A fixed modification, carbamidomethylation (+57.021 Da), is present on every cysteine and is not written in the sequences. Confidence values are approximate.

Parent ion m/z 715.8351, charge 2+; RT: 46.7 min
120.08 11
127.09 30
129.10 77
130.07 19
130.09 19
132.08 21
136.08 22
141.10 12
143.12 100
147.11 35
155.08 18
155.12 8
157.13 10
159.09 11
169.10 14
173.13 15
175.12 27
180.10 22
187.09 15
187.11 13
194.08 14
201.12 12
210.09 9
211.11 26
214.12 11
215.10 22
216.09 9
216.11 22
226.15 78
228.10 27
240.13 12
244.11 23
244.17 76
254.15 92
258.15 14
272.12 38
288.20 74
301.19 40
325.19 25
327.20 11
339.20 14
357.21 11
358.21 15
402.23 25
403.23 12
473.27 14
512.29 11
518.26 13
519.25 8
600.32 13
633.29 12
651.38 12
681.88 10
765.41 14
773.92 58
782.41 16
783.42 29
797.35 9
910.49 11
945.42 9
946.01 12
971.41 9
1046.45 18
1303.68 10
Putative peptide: VDGITDDDVE[+14.0157]NPK (toss-up, 60%); VDGITDD[+14.0157]DVENPK (long shot, 10%); VDGITDDD[+14.0157]VENPK (long shot, 10%); VDGITD[+14.0157]DDVENPK (long shot, 10%)
From protein: Cytoplasmic filament protein A (cfpA, Q73PF7)
Residues: 276-288
Protein's organism: Treponema denticola
Fragment assignments, assuming the first: 147.11 (y1), 244.17 (y2), 358.21 (y3), 945.42 (y8), 1046.45 (y9), 215.10 (b2), 272.12 (b3), 129.10 (y1-H2O), 130.09 (y1-NH3), 226.15 (y2-H2O), 187.11 (a2)

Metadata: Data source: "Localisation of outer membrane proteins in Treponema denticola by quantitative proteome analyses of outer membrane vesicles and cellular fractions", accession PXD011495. This sample is of Treponema denticola ATCC 35405 origin. Proteolytic enzyme: trypsin. The instrument in this experiment was Q Exactive.